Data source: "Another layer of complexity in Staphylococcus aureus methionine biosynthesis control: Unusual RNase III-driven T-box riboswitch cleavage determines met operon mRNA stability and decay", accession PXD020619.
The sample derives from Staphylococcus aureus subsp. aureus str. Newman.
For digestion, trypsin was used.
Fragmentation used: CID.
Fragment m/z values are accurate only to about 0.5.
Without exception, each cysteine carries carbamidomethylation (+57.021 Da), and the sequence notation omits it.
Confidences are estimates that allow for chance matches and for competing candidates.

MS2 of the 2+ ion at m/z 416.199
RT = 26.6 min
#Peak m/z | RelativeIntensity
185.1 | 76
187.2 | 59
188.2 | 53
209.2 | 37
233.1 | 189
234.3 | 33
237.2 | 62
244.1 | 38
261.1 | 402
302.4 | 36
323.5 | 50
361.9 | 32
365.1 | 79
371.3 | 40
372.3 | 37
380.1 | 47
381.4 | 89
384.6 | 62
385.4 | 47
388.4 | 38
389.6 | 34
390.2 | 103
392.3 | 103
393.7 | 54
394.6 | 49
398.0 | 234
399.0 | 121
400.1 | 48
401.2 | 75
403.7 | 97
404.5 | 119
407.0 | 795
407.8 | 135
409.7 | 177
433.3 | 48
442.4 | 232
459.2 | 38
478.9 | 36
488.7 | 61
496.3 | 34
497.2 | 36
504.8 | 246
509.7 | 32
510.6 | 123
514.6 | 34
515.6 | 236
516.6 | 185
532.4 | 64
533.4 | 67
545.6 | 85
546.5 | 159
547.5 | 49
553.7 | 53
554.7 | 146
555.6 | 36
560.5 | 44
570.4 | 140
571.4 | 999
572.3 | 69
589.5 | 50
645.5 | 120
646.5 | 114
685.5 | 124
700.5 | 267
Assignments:
233.1 a2
261.1 b2
385.4 y3
390.2 b3
407.0 precursor-H2O²⁺
442.4 y4
571.4 y5
572.3 y5 isotope
700.5 y6
Peptide matches:
* MEEGSLR[Label:13C(6)15N(4)]: 99%
Mods: a heavy SILAC label on R7
Cleavages seen: 4 of 6
Species: Staphylococcus aureus